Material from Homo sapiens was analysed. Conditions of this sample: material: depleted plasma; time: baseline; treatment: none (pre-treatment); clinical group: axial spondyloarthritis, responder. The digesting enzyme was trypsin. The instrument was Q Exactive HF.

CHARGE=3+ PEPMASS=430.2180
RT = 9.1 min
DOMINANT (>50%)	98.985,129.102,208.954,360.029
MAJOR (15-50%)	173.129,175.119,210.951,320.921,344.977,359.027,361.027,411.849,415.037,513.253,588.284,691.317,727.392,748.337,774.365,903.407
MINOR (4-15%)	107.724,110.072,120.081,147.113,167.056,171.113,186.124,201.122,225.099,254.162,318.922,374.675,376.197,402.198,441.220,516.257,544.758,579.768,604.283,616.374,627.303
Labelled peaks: y1 +R 175.119; y3 +NS 376.197; y4 +H 513.253; y5 +N 627.303; y6 +F 774.365; y7 +E 903.407; y8(2+) +K 516.257; y9(2+) +G 544.758; y10(2+) +S 588.284; b2 +LS 201.122; y10-NH3(2+) 579.768; a2 173.129; internal-SGKE 402.198; imm(H) 110.072; imm(F) 120.081
Leading candidate: LSGKEFNHNSR, probability 0.99
Mods: none; Theoretical neutral mass: 1287.6320 Da; Bonds covered: 9 of 10; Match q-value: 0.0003; From protein: Complement factor H-related protein 5 (CFHR5, Q9BXR6); Protein positions: 344-354; Species: Homo sapiens; Observed mass: 1287.632 Da; Residues the ladder does not order: N9-S10
Looks chimeric with: LGSYEHR (2+), giving b2 171.113; y3 441.220; y4 604.283; y5 691.317; y6 748.337